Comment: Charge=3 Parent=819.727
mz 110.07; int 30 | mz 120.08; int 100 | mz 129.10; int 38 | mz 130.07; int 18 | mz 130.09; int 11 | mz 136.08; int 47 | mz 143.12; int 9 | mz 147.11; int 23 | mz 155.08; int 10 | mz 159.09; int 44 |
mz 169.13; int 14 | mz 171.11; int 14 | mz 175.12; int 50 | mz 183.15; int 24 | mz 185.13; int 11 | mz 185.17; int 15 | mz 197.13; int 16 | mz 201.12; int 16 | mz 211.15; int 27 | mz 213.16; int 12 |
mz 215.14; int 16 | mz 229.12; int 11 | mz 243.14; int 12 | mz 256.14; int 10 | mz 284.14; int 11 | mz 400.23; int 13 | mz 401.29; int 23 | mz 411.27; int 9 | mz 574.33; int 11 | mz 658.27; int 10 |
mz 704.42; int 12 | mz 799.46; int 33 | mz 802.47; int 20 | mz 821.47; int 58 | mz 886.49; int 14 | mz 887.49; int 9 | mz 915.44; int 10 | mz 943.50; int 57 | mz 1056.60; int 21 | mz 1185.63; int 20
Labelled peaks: immonium W (159.09) | y1 (175.12) | y6²⁺ (400.23) | b6 (658.27) | y6 (799.46) | y7 (886.49) | y8 (943.50) | y9 (1056.60) | y10 (1185.63)
Leading candidate: DGQEEVAEDWLELGSPWEIVR 0.90
Elemental formula: C109H161N27O38
Theoretical neutral mass: 2456.1496 Da
Intensity explained: 29%
Bond coverage: 7 of 20
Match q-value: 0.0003
Measured neutral mass: 2456.159 Da

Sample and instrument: Proteolysis: trypsin. Fragmentation was done with HCD.